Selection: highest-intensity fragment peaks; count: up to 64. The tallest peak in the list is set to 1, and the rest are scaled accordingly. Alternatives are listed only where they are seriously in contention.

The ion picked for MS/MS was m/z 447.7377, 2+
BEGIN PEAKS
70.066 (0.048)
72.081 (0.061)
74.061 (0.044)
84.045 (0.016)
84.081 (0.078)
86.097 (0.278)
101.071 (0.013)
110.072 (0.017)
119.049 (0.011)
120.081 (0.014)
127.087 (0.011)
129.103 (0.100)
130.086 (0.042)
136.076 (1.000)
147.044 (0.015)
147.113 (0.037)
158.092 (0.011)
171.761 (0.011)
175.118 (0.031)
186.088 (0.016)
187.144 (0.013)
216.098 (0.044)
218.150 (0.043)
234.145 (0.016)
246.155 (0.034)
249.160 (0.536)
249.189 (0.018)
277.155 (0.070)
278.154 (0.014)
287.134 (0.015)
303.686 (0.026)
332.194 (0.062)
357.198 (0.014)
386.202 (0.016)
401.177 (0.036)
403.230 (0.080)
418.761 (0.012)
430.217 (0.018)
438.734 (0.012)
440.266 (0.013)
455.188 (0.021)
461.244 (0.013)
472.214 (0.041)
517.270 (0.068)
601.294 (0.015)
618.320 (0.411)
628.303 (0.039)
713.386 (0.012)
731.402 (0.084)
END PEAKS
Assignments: y1 +K (147.11), y2 +A (218.15), y3 +N (332.19), y4 +A (403.23), y5 +N (517.27), y6 +T (618.32), y7 +L (731.40), b2 +YL (277.16), y1-H2O (129.10), y1-NH3 (130.09), y4-NH3 (386.20), y6-NH3 (601.29), y7-H2O(2+) (357.20), a2 (249.16), precursor-H2O(2+) (438.73), int(NA-CO) (158.09), int(NA) (186.09), int(TN) (216.10), int(TNA) (287.13), int(TNAN) (401.18), T immonium (74.06), K-NH3 immonium (84.08), L/I immonium (86.10), Y immonium (136.08)
Candidate: YLTNANAK
Match probability: 99%
Theoretical neutral mass: 893.4607 Da | Error: +0.2 ppm | Bonds covered: 7 of 7 | Stretches of unproven order: none

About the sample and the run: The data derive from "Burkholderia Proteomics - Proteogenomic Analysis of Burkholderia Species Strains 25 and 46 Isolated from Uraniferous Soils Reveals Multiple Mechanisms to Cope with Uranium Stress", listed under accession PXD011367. The biological source of the sample is Burkholderia sp. H5.7(2011). Cell pellets lysed in SDS buffer with freeze-thaw and bead beating; SDS-PAGE lanes cut into four sections, in-gel trypsin digestion; nanoLC C18 60 min gradient, Q Exactive HF data-dependent MS/MS; three technical replicates. Recorded for this sample: strain: SRS-46; genome: SAMN08567954; material: cells; treatment: uranyl nitrate; dose: 1000 µM uranium; time: 1 day; medium: 4 M medium with 0.04% yeast extract. Proteins were subjected to digestion with trypsin.